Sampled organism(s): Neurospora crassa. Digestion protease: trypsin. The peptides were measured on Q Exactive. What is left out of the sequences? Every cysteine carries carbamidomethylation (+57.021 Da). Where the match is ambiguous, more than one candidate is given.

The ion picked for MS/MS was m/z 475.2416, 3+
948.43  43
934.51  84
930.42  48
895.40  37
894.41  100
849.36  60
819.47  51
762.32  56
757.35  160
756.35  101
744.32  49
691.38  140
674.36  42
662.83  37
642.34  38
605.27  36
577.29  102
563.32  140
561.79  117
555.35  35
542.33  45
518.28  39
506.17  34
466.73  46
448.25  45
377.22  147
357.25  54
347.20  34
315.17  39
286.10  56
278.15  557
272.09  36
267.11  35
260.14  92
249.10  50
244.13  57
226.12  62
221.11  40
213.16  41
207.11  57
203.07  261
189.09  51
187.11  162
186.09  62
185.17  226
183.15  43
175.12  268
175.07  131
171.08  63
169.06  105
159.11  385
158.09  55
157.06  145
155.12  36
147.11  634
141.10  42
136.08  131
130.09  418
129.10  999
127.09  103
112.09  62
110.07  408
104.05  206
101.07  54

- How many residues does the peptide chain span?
  A total of 13 residues.

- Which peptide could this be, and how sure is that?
  1. VSDSTDKQSVVMK, very strong, 99%

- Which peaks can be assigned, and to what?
  101.07 is Q immonium, 104.05 is M immonium, 129.10 is y1-H2O, 130.09 is y1-NH3, 147.11 is y1, 159.11 is a2, 171.08 is ST-H2O internal, 175.07 is SD-CO internal, 187.11 is b2, 189.09 is ST internal, 203.07 is SD internal, 244.13 is DK internal, 260.14 is y2-H2O, 278.15 is y2, 315.17 is QSV internal, 377.22 is y3, 518.28 is y9++, 561.79 is y10++, 563.32 is y5, 662.83 is y12++, 674.36 is y6-NH3, 691.38 is y6, 819.47 is y7, 930.42 is b9-H2O, 934.51 is y8, 948.43 is b9

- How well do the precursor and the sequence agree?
  The expected m/z is 475.2414, making the error +0.4 ppm.

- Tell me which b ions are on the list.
  b2 and b9.

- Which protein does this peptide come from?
  DUF7721 domain-containing protein (NCU00903, Q7SCV3), residues 291 to 303.